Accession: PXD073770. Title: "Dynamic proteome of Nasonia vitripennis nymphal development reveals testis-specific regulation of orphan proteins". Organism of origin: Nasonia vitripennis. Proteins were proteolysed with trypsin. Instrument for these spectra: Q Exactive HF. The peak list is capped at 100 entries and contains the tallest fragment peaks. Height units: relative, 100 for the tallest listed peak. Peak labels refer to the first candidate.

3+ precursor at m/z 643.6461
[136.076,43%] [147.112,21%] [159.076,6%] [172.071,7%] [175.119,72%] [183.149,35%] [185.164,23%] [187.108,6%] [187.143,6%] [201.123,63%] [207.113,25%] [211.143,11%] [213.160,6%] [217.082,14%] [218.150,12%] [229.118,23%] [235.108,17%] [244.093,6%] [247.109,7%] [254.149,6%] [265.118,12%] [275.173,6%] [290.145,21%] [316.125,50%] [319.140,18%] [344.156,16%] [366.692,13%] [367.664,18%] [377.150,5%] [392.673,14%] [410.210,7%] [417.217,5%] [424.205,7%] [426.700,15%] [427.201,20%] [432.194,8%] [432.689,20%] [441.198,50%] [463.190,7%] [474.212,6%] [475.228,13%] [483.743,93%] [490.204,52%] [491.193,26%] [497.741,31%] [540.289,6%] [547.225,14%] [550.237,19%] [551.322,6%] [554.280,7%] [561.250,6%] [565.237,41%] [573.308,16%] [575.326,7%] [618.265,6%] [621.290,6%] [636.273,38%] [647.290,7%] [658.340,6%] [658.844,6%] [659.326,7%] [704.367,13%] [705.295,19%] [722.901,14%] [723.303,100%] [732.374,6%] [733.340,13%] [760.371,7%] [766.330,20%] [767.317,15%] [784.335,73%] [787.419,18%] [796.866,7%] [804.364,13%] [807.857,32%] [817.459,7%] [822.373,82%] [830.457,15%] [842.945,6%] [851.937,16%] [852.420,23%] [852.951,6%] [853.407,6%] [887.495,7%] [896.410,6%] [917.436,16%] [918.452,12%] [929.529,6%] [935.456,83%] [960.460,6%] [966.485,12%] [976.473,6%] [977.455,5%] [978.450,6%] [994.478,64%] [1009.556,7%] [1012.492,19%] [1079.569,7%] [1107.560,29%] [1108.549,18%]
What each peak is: [(935.456, "b10"), (822.373, "b9"), (994.478, "y8"), (497.741, "y8++"), (1107.560, "y9"), (147.112, "y1"), (804.364, "b9-H2O"), (424.205, "y7-H2O++"), (554.280, "y9++"), (978.450, "y8-NH3 M+1"), (977.455, "y8-NH3")]
Candidate: TTTLSSSGSIETGFHEFK, 60%
Neutral mass: 1927.916 Da